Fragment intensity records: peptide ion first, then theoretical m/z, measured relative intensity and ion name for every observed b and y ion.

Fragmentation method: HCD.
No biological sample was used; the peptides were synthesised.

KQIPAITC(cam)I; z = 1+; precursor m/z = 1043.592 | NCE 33
674.35(100) = y6
370.24(45) = b3
651.42(33) = b6
393.18(33) = y3
538.33(27) = b5
292.13(20) = y2
787.44(17) = y7
752.47(13) = b7
506.26(10) = y4
257.16(10) = b2
912.50(6) = b8

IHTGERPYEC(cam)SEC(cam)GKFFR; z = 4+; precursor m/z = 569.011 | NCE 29
674.96(100) = y16+++
251.15(34) = b2
641.28(19) = y15+++
407.71(12) = y6++
720.65(11) = y17+++
469.26(9) = y3
654.37(9) = y5
814.40(7) = y6
660.28(5) = y10++
175.12(4) = y1
595.76(4) = y9++
352.20(3) = b3
790.34(3) = y12++
542.26(3) = b9++
622.28(3) = y14+++
622.28(3) = b10++
961.42(2) = y15++
515.74(2) = y8++
322.19(2) = y2
943.45(2) = y7
730.32(2) = b12++
579.26(2) = y13+++
597.35(2) = y4
299.18(1) = y4++
1011.94(1) = y16++
1030.48(1) = y8
651.29(1) = b16+++
327.69(1) = y5++

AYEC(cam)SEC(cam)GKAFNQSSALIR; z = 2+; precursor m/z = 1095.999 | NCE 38
1106.60(100) = y10
1035.56(79) = y9
235.11(65) = b2
175.12(65) = y1
1291.71(57) = y12
888.49(53) = y8
646.39(37) = y6
1451.74(34) = y13
364.15(31) = b3
774.45(26) = y7
1234.69(19) = y11
559.36(18) = y5
288.20(18) = y2
401.29(12) = y3
472.32(11) = y4
1667.82(6) = y15
914.43(6) = y16++
1156.44(5) = b10
1580.78(4) = y14

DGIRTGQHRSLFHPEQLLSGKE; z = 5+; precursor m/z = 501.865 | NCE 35
620.65(100) = b16+++
420.21(67) = y4
753.39(64) = b13++
577.96(55) = b15+++
611.33(23) = b11++
276.16(18) = y2
148.06(17) = y1
333.18(16) = y3
684.86(15) = b12++
658.34(12) = b17+++
569.30(12) = y10++
502.60(10) = b13+++
533.29(10) = y5
866.44(8) = b15++
210.61(4) = y4++
930.47(3) = b16++
646.38(2) = y6
511.27(1) = b9++
534.95(1) = b14+++
600.31(1) = b6
267.15(1) = y5++
500.77(1) = y9++
286.14(1) = b3
173.06(1) = b2

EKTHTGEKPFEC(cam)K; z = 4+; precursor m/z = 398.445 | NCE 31
680.31(100) = y5
340.66(97) = y5++
307.14(81) = y2
548.26(76) = y9++
583.25(68) = y4
497.74(53) = y8++
147.11(40) = y1
436.19(33) = y3
445.21(26) = y11+++
404.70(18) = y6++
616.79(11) = y10++
469.23(11) = y7++
248.63(10) = b4++
365.84(10) = y9+++

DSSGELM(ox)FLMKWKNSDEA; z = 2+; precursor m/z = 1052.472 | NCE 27
849.37(100) = y7
994.96(97) = y17++
943.43(86) = b16++
663.29(86) = y6
977.47(84) = y8
1108.51(66) = y9
842.40(48) = b14++
996.43(44) = b9
951.44(44) = y16++
476.16(39) = b5
814.89(34) = y13++
589.25(32) = b6
1368.66(31) = y11
1441.65(29) = b12
535.20(29) = y5
736.28(22) = b7

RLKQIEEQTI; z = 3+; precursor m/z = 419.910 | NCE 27
132.10(100) = y1
513.29(74) = b8++
449.26(64) = b7++
233.15(37) = y2
398.29(35) = b3
526.35(30) = b4
270.19(28) = b2
768.47(26) = b6
563.81(25) = b9++
384.74(24) = b6++
361.21(23) = y3
639.43(21) = b5
897.52(19) = b7
320.22(18) = b5++
263.68(11) = b4++
1025.57(5) = b8

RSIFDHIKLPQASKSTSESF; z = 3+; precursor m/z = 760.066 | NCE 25
555.82(100) = b9++
1168.55(49) = y11
705.37(35) = y13++
499.28(35) = b8++
584.78(27) = y11++
378.69(13) = b6++
619.32(13) = b5
166.09(12) = y1
869.46(11) = b7
1110.64(11) = b9
1013.54(10) = b18++
756.38(9) = b6
253.12(8) = y2
830.44(8) = y15++
811.46(8) = b14++
1281.63(8) = y12
668.38(6) = b11++
435.24(6) = b7++
747.41(6) = b13++
641.32(6) = y12++
1057.06(5) = b19++
703.90(5) = b12++
943.44(5) = y9
761.91(5) = y14++
872.40(4) = y8
604.35(4) = b10++

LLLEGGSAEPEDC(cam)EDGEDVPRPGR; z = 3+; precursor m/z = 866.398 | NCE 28
1064.95(100) = y20++
864.37(85) = y15++
227.18(67) = b2
1129.47(54) = y21++
1186.01(49) = y22++
681.42(28) = y6
982.51(25) = y9
1036.43(24) = y19++
693.81(22) = y12++
964.41(21) = y17++
1007.92(18) = y18++
928.89(13) = y16++
340.26(13) = b3
751.32(9) = y13++
341.21(9) = y6++
329.19(8) = y3
491.76(8) = y9++
582.35(7) = y5
1386.61(7) = y12
469.30(5) = b4
583.34(4) = b6
1242.55(4) = y23++
549.27(3) = y10++
526.32(2) = b5
291.68(2) = y5++
670.38(2) = b7
815.84(2) = y14++
796.44(2) = y7
175.12(2) = y1
870.46(2) = b9
1097.53(1) = y10

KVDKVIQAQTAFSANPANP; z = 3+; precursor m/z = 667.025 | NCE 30
801.44(100) = b15++
116.07(63) = y1
230.11(35) = y2
744.41(24) = b14++
708.90(15) = b13++
665.38(15) = b12++
591.85(14) = b11++
398.20(12) = y4
885.48(10) = b17++
942.50(8) = b18++
683.45(8) = b6
811.50(7) = b7
570.36(6) = b5
1182.68(5) = b11
882.54(4) = b8
849.96(4) = b16++
1010.60(4) = b9
556.33(4) = b10++
343.20(4) = b3
301.15(4) = y3
1329.75(4) = b12
471.29(4) = b4
505.80(3) = b9++
1601.86(3) = b15
1487.82(2) = b14
441.77(2) = b8++
228.17(1) = b2
1111.65(1) = b10
828.94(1) = y16++
406.26(1) = b7++
512.25(1) = y5